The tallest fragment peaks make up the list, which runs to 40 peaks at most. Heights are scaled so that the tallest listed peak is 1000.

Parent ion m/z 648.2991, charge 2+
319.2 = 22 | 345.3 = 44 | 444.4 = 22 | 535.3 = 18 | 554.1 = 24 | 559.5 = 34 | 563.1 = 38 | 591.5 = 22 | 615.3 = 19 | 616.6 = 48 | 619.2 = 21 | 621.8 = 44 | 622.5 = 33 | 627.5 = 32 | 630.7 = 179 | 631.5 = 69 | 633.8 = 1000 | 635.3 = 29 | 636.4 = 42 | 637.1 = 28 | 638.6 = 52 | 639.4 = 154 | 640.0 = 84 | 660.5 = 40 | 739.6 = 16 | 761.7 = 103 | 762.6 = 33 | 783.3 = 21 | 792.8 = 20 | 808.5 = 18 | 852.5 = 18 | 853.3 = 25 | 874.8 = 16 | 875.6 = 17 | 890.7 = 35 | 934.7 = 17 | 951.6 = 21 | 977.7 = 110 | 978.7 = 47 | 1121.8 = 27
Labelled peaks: 319.2 (b3), 345.3 (y3), 444.4 (y4), 535.3 (b5), 559.5 (y5), 563.1 (y10(2+)), 591.5 (y11(2+)), 636.4 (b6), 639.4 (precursor-H2O(2+)), 660.5 (y6), 761.7 (y7), 762.6 (y7 13C), 852.5 (b8), 890.7 (y8), 951.6 (b9), 977.7 (y9), 978.7 (y9 13C), 1121.8 (b11)
Peptide: NGM(+15.99)SETTDVAVR - very high, 99%
Mods: oxidation on M3 | Chemical formula: C50H86N16O22S | Theoretical neutral mass: 1294.5823 Da | Precursor mass error: +1.0 ppm | Explained intensity: 31% | Measured neutral mass: 1294.584 Da | Order not fixed by the main ion series: A10-V11

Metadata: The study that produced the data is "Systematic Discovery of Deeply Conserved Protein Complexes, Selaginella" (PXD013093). Species sampled: Selaginella moellendorffii. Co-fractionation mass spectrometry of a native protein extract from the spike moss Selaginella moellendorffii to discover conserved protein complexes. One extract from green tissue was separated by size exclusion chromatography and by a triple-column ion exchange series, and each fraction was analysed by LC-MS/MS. Native extract in Tris/NaCl/NP40 buffer; SEC or triple-column ion exchange (PolyWax, PolyWax, PolyCAT) HPLC fractionation; SP3 or ultrafiltration buffer exchange, reduction/alkylation, trypsin digest, C18 desalting; 75 min data-dependent LC-MS/MS on Orbitrap Fusion/Lumos. Conditions of this sample: run type: fraction series; material: green tissue; extract: native protein extract, size exclusion chromatography; fraction: SEC fraction 04. The protein sample was treated with trypsin for digestion. Tandem mass spectra were obtained on Orbitrap Fusion Lumos. Fragments were measured at unit resolution, so match them within 0.5 m/z.